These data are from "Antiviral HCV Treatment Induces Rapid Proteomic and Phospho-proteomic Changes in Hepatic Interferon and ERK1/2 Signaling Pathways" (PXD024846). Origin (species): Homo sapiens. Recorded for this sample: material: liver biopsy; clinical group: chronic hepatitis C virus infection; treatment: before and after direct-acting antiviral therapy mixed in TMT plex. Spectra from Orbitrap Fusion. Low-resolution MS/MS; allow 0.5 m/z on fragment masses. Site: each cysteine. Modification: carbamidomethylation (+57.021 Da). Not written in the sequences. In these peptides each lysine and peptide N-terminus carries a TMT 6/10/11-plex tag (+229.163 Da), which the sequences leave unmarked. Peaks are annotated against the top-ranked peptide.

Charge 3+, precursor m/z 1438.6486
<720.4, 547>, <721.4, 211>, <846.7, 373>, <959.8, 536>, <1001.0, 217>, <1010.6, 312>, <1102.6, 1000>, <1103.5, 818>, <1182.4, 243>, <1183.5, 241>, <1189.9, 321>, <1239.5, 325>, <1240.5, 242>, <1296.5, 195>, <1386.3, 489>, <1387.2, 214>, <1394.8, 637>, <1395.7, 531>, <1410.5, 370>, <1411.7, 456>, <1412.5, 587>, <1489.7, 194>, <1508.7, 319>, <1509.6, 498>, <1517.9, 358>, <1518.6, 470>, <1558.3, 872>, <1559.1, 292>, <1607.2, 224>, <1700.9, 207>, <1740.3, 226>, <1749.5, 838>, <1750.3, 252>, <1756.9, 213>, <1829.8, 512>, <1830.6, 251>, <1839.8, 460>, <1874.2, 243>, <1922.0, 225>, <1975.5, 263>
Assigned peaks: none
Putative IDs: unknown
Measured neutral mass: 4312.924 Da